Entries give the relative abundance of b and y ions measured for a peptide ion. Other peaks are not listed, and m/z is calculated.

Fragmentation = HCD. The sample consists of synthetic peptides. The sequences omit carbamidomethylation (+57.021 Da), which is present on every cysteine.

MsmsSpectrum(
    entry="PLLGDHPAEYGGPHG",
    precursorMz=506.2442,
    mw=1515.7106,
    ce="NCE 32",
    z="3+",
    moz=[211.144, 213.098, 310.151, 317.171, 324.228, 365.698, 367.172, 381.250, 401.216, 424.194, 442.698, 465.738, 496.277, 511.228, 547.269, 568.741, 575.780, 587.257, 597.252, 604.291, 633.336, 653.794, 710.336, 716.300, 787.337, 884.390, 1193.497, 1207.574],
    height=[43, 13, 13, 8, 5, 2, 8, 1, 4, 23, 35, 3, 12, 16, 1, 3, 2, 23, 31, 5, 22, 100, 53, 22, 23, 79, 2, 3],
    ion=["b2", "y2", "y3", "b6 2+", "b3", "b7 2+", "y4", "b4", "b8 2+", "y5", "y9 2+", "b9 2+", "b5", "y10 2+", "b10 2+", "y11 2+", "b11 2+", "y6", "y12 2+", "b12 2+", "b6", "y13 2+", "y14 2+", "y7", "y8", "y9", "y12", "b12"]
)

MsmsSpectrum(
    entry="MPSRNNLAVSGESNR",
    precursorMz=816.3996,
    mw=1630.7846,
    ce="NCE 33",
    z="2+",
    moz=[175.119, 376.194, 649.290, 819.396, 983.509, 1160.565, 1256.605, 1457.680],
    height=[100, 100, 100, 100, 50, 100, 100, 50],
    ion=["y1", "y3", "y6", "y8", "b9", "y11", "b12", "b14"]
)

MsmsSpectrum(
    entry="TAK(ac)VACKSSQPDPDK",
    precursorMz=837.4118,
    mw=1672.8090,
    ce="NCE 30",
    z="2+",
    moz=[147.113, 262.140, 343.198, 359.193, 442.266, 474.219, 501.249, 513.303, 571.272, 666.317, 673.334, 751.369, 786.363, 786.888, 801.429, 873.395, 888.461, 975.493, 1001.490, 1103.551, 1161.521, 1232.558, 1315.631, 1331.626],
    height=[11, 7, 55, 100, 19, 2, 2, 9, 41, 9, 3, 46, 7, 8, 2, 18, 7, 2, 12, 27, 27, 52, 44, 25],
    ion=["y1", "y2", "b3", "y3", "b4", "y4", "y9 2+", "b5", "y5", "y12 2+", "b6", "y13 2+", "y7", "y14 2+", "b7", "y8", "b8", "b9", "y9", "b10", "y10", "y11", "b12", "y12"]
)

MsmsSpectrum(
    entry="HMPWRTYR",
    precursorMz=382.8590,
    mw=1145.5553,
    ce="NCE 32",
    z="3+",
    moz=[175.119, 269.107, 338.182, 391.209, 439.230, 439.735, 505.255, 595.331, 781.410],
    height=[53, 22, 7, 6, 16, 100, 57, 2, 2],
    ion=["y1", "b2", "y2", "y5 2+", "y3", "y6 2+", "y7 2+", "y4", "y5"]
)

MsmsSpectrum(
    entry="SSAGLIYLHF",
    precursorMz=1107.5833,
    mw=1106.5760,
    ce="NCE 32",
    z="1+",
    moz=[303.145, 416.214, 529.298, 579.293, 692.361, 805.461, 942.504],
    height=[100, 48, 29, 38, 28, 13, 15],
    ion=["y2", "b5", "b6", "y4", "b7", "y6", "b9"]
)